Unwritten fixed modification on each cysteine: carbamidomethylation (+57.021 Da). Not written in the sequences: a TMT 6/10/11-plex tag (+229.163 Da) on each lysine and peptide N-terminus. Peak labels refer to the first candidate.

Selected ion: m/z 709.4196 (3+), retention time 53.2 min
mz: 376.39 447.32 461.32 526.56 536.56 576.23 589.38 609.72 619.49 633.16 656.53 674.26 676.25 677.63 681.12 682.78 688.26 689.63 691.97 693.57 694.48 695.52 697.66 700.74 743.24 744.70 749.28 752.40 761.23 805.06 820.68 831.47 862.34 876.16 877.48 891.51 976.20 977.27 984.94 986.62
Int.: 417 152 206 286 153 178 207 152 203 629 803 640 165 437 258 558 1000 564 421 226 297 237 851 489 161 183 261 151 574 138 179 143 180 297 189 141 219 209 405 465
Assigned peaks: 447.32 y2 +AK, 691.97 y5 +SSA, 749.28 y6 +G, 862.34 y7 +I, 976.20 y8 +N, 633.16 b7 2+, 689.63 b8 2+ +I, 761.23 b10 2+ +GS, 805.06 b11 2+ +S, 876.16 b13 2+ +AA, 752.40 b10-H2O 2+, 831.47 b12-H2O 2+
Hits:
1. ATKYEVNIGSSAAK (very strong, 99%)
Modified residues: only the fixed ones
Chemical formula: C86[13C]12H163N20[15N]3O28
Monoisotopic mass: 2125.2352 Da
Precursor mass error: +0.9 ppm
Intensity explained: 28%
Cleavages seen: 8 of 13
Protein match: Protocadherin Fat 1 (FAT1, Q14517)
Organism: Homo sapiens
Measured neutral mass: 2125.237 Da
Residues whose order the peaks leave open: A1-V6

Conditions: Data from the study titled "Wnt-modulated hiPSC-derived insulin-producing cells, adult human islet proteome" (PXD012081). Sample source (organism): Homo sapiens. Conditions of this sample: run type: fraction series; material: hiPSC-derived pancreatic endocrine cells and adult pancreatic islets (mixed in TMT pool); extract: basic pH reversed-phase peptide fraction. The enzyme used for digestion was trypsin. Which instrument and fragmentation? Orbitrap Fusion and CID. Fragment m/z values are accurate only to about 0.5.